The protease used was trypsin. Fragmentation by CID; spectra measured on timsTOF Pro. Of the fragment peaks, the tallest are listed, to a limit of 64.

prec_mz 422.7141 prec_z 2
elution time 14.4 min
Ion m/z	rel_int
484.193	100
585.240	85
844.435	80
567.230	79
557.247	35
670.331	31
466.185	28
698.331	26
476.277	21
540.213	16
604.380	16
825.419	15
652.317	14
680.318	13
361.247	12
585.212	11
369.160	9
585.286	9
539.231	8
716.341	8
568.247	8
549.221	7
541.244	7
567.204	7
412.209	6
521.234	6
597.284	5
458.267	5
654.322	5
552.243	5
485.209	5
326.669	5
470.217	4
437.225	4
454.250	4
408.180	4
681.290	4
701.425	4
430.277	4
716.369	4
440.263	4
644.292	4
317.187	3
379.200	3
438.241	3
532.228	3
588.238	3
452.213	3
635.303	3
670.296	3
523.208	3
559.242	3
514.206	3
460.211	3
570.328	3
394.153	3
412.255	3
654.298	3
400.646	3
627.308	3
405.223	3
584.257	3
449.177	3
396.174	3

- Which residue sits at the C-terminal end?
  That is lysine (K).

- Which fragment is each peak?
  m/z 484.19: b4
m/z 585.24: b5
m/z 844.44: p
m/z 567.23: b5-18
m/z 557.25: a5
m/z 670.33: a6
m/z 466.19: b4-18
m/z 698.33: b6
m/z 476.28: y4
m/z 604.38: y5
m/z 680.32: b6-18
m/z 361.25: y3
m/z 369.16: b3
m/z 458.27: y4-18
m/z 681.29: b6-17
m/z 701.43: y6

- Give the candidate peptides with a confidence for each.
  C[+39.9949]PKDTLK - highly likely

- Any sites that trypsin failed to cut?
  1, after K3.

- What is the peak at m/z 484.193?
  The m/z 484.193 peak is b4, meaning the first 4 residues (CPKD), charge 1+.

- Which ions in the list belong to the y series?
  y3, y4, y5 and y6.

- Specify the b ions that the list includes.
  b3, b4, b5 and b6.